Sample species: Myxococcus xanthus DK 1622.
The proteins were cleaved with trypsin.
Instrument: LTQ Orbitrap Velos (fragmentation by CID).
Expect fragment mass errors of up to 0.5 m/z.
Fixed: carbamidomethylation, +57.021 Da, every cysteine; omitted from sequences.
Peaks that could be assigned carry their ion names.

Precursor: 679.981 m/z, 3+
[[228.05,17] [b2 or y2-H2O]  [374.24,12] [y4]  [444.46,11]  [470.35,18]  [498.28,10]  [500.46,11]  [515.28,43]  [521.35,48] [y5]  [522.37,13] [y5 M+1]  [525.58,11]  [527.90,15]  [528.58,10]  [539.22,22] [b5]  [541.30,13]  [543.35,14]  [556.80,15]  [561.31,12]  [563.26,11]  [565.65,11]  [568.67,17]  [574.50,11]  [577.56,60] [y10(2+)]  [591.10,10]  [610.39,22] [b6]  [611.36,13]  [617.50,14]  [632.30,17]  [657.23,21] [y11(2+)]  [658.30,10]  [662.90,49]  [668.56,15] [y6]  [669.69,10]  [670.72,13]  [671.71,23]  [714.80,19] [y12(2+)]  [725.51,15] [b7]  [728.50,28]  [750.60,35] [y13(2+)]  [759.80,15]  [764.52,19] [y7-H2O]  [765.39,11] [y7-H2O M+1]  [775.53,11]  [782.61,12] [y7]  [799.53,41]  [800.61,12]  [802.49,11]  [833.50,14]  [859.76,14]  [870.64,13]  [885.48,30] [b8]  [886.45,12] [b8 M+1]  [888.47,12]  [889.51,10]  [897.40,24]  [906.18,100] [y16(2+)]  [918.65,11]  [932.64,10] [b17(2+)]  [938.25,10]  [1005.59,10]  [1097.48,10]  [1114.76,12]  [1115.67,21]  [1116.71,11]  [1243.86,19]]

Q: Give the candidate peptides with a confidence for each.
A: {"VQPTIADCPNCNFFAGAR": "99%"}

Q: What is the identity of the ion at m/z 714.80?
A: Assignment for m/z 714.80: y12(2+), i.e. the last 12 residues (DCPNCNFFAGAR), charge 2+.

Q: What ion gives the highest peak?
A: The m/z 906.18 peak is y16(2+), meaning the last 16 residues (PTIADCPNCNFFAGAR), charge 2+.